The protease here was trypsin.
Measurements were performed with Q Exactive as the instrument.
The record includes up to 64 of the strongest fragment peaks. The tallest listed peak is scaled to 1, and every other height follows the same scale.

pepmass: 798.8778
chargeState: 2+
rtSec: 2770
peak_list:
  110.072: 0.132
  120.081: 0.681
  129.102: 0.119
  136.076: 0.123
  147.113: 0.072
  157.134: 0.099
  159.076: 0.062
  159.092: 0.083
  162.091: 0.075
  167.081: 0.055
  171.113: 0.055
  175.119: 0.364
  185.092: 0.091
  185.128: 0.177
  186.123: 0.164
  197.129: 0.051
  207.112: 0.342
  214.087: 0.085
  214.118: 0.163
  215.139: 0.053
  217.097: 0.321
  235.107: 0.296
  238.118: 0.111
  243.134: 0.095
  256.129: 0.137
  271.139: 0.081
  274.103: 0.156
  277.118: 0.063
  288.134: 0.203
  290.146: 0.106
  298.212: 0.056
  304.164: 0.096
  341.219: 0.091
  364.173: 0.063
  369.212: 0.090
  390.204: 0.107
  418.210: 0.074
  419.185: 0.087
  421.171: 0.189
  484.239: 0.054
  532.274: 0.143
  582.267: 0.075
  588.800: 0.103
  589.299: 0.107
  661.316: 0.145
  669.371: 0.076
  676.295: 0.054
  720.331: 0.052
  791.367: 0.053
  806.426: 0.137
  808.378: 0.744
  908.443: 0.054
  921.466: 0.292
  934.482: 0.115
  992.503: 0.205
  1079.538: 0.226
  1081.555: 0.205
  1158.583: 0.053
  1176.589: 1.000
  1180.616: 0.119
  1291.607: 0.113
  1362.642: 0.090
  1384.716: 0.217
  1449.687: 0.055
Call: FSADPSAIFEIDER
Match probability: 0.99
Modified residues: none
Cleavages seen: 13 of 13
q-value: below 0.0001
Neutral mass: 1595.741 Da
Peak assignments:
120.08: Imm-F
157.13: int AI-CO
159.08: int SA
167.08: int PS-H2O
175.12: y1
185.09: int PS
185.13: int AI
207.11: a2
215.14: int EI-CO
217.10: b2-H2O
235.11: b2
238.12: int PSA-H2O
243.13: int EI
256.13: int PSA
274.10: int SAD
277.12: int FE
288.13: b3-H2O
304.16: y2
369.21: int PSAI
390.20: int IFE
419.19: y3
421.17: b4
532.27: y4
588.80: y10^2
589.30: y10^2 M+1
661.32: y5
676.30: b7
791.37: y6-NH3
808.38: y6
921.47: y7
992.50: y8
1079.54: y9
1158.58: y10-H2O
1176.59: y10
1291.61: y11
1362.64: y12
1449.69: y13